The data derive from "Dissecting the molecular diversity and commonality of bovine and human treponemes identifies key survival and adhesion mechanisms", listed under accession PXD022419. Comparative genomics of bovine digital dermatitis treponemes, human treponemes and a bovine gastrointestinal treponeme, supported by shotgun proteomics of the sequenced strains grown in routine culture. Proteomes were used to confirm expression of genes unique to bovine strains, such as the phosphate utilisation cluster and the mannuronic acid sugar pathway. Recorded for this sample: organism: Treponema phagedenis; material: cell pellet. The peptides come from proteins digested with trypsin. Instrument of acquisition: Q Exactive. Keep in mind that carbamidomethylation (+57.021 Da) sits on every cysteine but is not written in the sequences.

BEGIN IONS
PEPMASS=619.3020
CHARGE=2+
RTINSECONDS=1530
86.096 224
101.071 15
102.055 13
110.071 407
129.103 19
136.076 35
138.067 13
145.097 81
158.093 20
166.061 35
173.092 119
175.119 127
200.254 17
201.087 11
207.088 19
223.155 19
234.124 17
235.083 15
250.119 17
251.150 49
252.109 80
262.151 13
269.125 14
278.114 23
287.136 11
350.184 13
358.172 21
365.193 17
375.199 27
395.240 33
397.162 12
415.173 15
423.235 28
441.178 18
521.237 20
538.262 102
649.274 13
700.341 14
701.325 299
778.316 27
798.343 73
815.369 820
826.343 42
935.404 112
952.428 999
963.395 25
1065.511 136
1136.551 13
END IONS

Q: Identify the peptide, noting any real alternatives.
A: TAIHNYYAER
Probability correct: 99%

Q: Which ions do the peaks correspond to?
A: [(86.096, "immonium L/I"), (102.055, "immonium E"), (110.071, "immonium H"), (136.076, "immonium Y"), (145.097, "a(2)"), (158.093, "y(1)-NH3"), (173.092, "b(2)"), (175.119, "y(1)"), (201.087, "internal-AE"), (223.155, "internal-IH-CO"), (250.119, "internal-NY-CO"), (251.150, "internal-IH"), (252.109, "internal-HN"), (278.114, "internal-NY"), (287.136, "y(2)-NH3"), (358.172, "y(3)-NH3"), (365.193, "internal-IHN"), (375.199, "y(3)"), (395.240, "a(4)"), (415.173, "internal-HNY"), (423.235, "b(4)"), (441.178, "internal-NYY"), (521.237, "y(4)-NH3"), (538.262, "y(4)"), (700.341, "b(6)"), (701.325, "y(5)"), (798.343, "y(6)-NH3"), (815.369, "y(6)"), (935.404, "y(7)-NH3"), (952.428, "y(7)"), (1065.511, "y(8)"), (1136.551, "y(9)")]